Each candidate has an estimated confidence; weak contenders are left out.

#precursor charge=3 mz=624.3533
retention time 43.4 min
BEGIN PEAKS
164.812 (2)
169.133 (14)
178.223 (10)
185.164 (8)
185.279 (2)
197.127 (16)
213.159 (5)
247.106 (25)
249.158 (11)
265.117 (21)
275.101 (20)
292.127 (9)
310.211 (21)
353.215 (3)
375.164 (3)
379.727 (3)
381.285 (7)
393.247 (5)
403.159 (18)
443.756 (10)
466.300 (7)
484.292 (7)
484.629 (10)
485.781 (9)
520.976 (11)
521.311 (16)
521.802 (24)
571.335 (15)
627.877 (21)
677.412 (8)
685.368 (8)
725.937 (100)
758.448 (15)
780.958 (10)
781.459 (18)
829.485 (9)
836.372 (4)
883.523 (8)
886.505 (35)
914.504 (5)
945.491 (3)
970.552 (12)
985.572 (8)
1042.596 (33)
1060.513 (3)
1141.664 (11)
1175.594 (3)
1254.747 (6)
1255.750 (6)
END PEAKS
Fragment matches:
  169.133 PV-CO internal
  185.164 VL-CO internal
  197.127 PV internal
  213.159 VL internal
  265.117 a2
  275.101 b2-H2O
  292.127 YQ internal
  310.211 PVL internal
  379.727 y7 2+
  403.159 b3-H2O
  443.756 y9 2+
  466.300 PVLVG internal
  484.292 y15 3+
  484.629 y15 3+ iso1
  521.802 y11 2+
  571.335 y12 2+
  627.877 y13 2+
  677.412 y14 2+
  725.937 y15 2+
  758.448 y7
  780.958 y16-H2O 2+
  781.459 y16-NH3 2+
  829.485 y8
  886.505 y9
  985.572 y10
  1042.596 y11
  1141.664 y12
  1254.747 y13
  1255.750 y13 iso1
Putative peptide: EYQPVLVGVGAGADVLRK [near certain]
PTMs: none
Formula: C84H139N23O25
Explained intensity: 76%
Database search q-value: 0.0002
Source protein: Thiamin pyrophosphokinase, catalytic domain protein (MSMEG_3748, A0QYQ8)
Location: 205-222
Taxon: Mycolicibacterium smegmatis
Stretches of unproven order: E1-Q3, G12-K18

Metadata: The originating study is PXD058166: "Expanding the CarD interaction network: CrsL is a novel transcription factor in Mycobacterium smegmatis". Sampled organism(s): Mycolicibacterium smegmatis. Conditions of this sample: material: cells; genotype: CarD-FLAG; treatment: anhydrotetracycline induction; dose: 1 ng/mL anhydrotetracycline; time: stationary phase (24 h); medium: Middlebrook 7H9 with 0.2% glycerol and 0.05% Tween 80; extract: anti-FLAG immunoprecipitation eluate. Peptides were generated by digestion with trypsin. Spectra from Orbitrap Fusion Lumos, fragmentation method HCD.